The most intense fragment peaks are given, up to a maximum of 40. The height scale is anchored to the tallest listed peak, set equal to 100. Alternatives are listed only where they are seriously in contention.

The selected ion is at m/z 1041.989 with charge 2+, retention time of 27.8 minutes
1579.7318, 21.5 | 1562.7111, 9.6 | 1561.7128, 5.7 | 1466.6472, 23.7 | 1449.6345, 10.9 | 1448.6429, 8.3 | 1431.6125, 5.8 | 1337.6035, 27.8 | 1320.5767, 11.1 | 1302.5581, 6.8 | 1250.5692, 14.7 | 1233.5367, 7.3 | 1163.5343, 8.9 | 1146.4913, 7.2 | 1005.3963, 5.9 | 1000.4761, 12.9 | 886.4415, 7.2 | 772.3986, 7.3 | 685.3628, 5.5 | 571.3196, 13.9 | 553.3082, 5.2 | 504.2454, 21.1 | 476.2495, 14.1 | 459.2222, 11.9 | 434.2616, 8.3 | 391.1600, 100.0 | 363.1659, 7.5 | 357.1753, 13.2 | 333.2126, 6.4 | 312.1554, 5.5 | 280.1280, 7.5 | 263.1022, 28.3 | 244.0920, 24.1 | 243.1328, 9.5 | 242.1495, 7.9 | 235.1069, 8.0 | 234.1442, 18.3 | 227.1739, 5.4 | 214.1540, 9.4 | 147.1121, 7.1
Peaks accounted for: y(1) +K 147.11, y(2) +S 234.14, y(3) +V 333.21, y(4) +T 434.26, y(5) +H 571.32, y(6) +N 685.36, y(7) +S 772.40, y(8) +N 886.44, y(9) +N 1000.48, y(10) +Y 1163.53, y(11) +S 1250.57, y(12) +S 1337.60, y(13) +E 1466.65, y(14) +L 1579.73, b(2) +FD 263.10, b(3) +Q 391.16, b(4) +I 504.25, y(5)-H2O 553.31, y(11)-NH3 1233.54, y(12)-NH3 1320.58, y(13)-H2O 1448.64, y(13)-NH3 1449.63, y(14)-H2O 1561.71, y(14)-NH3 1562.71, a(2) 235.11, a(3) 363.17, a(4) 476.25, internal QI-CO 214.15, internal IL 227.17, internal QI 242.15, internal LE 243.13, internal DQ 244.09, internal DQI 357.18
Sequence: FDQILESSYNNSNHTVSK
ID confidence: 0.99
Modifications: none
Formula: C89H135N25O33
Monoisotopic mass: 2081.9654 Da
Bonds covered: 16 of 17
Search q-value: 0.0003
Protein match: ARS-binding factor 1 (ABF1, P14164)
Location: 366-383
Protein's organism: Saccharomyces cerevisiae
Residues the ladder does not order: F1-D2

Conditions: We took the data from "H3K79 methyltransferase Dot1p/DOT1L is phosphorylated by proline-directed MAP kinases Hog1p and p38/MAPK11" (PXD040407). Taxonomy: Saccharomyces cerevisiae. Experimental condition: material: purified Dot1p protein (gel band). The sample was digested using trypsin. Instrument used: Q Exactive HF.